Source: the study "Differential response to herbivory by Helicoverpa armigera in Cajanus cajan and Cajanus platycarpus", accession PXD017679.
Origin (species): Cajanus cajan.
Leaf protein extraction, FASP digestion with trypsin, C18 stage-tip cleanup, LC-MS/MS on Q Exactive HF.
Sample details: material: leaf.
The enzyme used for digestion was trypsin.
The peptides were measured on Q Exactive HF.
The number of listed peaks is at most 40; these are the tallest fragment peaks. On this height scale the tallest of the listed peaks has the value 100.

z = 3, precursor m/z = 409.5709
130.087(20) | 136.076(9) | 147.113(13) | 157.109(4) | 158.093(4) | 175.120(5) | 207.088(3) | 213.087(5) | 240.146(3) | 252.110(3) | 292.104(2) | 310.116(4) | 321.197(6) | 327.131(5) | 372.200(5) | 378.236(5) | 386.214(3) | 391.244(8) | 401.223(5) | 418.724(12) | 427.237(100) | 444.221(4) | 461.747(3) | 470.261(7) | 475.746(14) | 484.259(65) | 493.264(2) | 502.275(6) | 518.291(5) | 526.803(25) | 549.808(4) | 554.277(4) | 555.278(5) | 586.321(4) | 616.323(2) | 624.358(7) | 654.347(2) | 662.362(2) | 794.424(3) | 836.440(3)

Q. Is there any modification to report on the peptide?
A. No reportable modification.

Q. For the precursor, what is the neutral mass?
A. 1225.691 Da [(m/z − 1.00728) × 3].

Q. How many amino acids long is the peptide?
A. 10 residues long.

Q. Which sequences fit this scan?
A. RQSLRPDNIK (confidence 0.99)

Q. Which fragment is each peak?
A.
m/z 147.113: y1
m/z 586.321: y5
m/z 372.200: b3
m/z 321.197: b5++
m/z 427.237: b7++
m/z 484.259: b8++
m/z 130.087: y1-NH3
m/z 526.803: y9-H2O++
m/z 624.358: b5-NH3
m/z 836.440: b7-NH3
m/z 418.724: b7-NH3++
m/z 475.746: b8-NH3++
m/z 213.087: int PD
m/z 327.131: int PDN

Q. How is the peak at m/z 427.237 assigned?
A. m/z: 427.237 | Ion: b7++ | Description: the first 7 residues (RQSLRPD), charge 2+

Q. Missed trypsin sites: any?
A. n = 1; after R1.